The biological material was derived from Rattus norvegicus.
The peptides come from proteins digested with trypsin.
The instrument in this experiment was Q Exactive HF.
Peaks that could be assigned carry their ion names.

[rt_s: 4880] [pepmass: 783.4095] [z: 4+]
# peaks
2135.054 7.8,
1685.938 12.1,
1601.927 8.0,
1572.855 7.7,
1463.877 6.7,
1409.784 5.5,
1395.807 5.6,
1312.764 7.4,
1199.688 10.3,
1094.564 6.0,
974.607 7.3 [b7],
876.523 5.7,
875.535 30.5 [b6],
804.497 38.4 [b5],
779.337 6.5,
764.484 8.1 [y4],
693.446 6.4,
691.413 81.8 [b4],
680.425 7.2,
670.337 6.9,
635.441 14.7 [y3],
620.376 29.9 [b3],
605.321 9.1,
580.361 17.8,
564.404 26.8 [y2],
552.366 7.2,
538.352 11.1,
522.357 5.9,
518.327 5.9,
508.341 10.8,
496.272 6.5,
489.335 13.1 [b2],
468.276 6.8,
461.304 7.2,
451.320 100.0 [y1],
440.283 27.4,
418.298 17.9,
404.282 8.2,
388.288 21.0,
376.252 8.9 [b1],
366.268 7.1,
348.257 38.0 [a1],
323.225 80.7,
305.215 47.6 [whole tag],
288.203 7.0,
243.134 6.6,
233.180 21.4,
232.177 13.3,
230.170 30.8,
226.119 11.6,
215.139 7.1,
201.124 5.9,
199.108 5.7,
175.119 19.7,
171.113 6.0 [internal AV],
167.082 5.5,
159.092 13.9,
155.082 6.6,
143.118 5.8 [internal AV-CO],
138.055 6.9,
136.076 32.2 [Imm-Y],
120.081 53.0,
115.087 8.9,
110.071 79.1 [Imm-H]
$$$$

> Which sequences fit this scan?
[+304.2071]-ALMALAVSYTNTSHQQDAC[+57.0215]EALK[+304.2071]
Confidence in the match: 99%

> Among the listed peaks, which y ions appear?
y1, y2, y3 and y4.

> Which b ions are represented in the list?
b1, b2, b3, b4, b5, b6 and b7.

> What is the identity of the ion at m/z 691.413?
m/z 691.413: b4, the first 4 residues (ALMA), charge 1+.